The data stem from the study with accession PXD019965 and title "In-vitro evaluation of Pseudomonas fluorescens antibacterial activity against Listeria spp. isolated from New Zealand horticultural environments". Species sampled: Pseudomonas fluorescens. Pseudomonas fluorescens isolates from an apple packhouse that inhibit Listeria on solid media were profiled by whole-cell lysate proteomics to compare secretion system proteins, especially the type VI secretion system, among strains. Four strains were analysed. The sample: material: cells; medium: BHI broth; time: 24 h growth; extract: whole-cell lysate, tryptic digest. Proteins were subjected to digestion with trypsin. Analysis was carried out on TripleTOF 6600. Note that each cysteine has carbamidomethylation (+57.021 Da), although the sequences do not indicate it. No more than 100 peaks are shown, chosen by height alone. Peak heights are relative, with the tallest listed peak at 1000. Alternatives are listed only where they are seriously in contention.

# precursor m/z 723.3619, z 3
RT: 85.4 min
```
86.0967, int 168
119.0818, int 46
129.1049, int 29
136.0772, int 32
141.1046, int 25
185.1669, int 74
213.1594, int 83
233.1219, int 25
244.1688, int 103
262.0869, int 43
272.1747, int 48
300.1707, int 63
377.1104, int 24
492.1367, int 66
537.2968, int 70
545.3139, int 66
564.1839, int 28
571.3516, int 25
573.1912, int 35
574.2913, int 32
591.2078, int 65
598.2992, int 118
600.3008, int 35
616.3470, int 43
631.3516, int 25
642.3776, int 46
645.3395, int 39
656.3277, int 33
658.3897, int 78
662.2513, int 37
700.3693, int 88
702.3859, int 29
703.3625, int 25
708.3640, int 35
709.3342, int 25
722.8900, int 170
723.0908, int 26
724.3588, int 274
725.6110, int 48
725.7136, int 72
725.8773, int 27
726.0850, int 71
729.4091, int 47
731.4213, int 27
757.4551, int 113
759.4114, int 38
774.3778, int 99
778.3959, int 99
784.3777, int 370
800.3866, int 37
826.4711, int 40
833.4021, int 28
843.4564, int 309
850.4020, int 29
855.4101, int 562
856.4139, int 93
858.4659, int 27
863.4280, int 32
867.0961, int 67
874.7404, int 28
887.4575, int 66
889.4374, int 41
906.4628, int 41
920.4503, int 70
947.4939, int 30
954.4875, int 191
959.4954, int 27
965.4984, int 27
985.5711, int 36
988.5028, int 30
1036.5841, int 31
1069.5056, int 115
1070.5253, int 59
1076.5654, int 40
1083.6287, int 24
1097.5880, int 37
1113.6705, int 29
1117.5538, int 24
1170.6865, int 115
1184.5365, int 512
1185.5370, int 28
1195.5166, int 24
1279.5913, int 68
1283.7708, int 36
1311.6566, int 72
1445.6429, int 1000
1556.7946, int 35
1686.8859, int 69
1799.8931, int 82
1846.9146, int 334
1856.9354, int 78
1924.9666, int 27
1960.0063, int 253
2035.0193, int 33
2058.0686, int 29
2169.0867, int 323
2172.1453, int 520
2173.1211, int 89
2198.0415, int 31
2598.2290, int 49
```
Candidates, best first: {"CADEFKVFTNINSAIVDPK": "90%"}
PTMs: only the fixed ones; Elemental formula: C96H150N24O31S; Calculated mass: 2167.0620 Da; Mass error: +0.9 ppm; Intensity explained: 9%; Bonds covered: 5 of 18; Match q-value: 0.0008; Species: Pseudomonas fluorescens; Neutral mass: 2167.064 Da
Labelled peaks:
244.1688,y(2)
571.3516,y(5)
642.3776,y(6)
729.4091,y(7)
843.4564,y(8)
700.3693,y(13)-H2O^2
1195.5166,b(10)-NH3
86.0967,imm. L/I